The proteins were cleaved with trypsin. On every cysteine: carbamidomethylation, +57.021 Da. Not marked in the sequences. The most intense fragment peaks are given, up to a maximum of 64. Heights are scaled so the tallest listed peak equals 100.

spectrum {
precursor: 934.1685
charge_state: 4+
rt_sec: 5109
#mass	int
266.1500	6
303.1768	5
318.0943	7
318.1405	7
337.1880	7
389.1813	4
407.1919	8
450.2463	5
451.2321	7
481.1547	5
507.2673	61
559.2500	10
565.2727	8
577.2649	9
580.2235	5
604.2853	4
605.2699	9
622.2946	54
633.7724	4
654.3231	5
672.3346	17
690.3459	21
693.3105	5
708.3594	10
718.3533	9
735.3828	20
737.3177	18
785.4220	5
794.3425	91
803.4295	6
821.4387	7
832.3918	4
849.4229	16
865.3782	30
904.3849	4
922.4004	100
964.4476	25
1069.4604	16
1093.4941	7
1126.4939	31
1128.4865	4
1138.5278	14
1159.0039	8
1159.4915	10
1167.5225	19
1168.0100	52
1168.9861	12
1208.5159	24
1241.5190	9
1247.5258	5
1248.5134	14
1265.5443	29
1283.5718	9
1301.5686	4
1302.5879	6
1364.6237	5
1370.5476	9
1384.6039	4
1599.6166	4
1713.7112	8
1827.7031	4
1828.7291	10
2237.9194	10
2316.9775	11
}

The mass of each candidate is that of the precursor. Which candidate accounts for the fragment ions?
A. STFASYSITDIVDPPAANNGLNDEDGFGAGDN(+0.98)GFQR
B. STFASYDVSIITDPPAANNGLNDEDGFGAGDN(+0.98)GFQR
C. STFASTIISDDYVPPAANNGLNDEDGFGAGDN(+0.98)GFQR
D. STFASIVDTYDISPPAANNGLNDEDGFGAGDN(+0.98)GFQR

C, sequence STFASTIISDDYVPPAANNGLNDEDGFGAGDN(+0.98)GFQR. Matched b and y ions: 15 for A, 15 for B, 17 for C and 15 for D.

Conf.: very strong, 99%
Matched peaks:
266.1500 int PPA
303.1768 y2
318.0943 int SDD
318.1405 b3-H2O
337.1880 int PPAA
389.1813 b4-H2O
407.1919 b4
450.2463 y3
451.2321 int PPAAN
481.1547 int SDDY
507.2673 y4
565.2727 int PPAANN
577.2649 b6-H2O
605.2699 y5-NH3
622.2946 y5
690.3459 b7-H2O
708.3594 b7
737.3177 y6
794.3425 y7
803.4295 b8-H2O
821.4387 b8
865.3782 y8
904.3849 y9-H2O
922.4004 y9
1069.4604 y10
1126.4939 y11
1138.5278 b11
1208.5159 y24-NH3^2
1241.5190 y12
1283.5718 b12-H2O
1370.5476 y13
1599.6166 y15
2316.9775 y23-NH3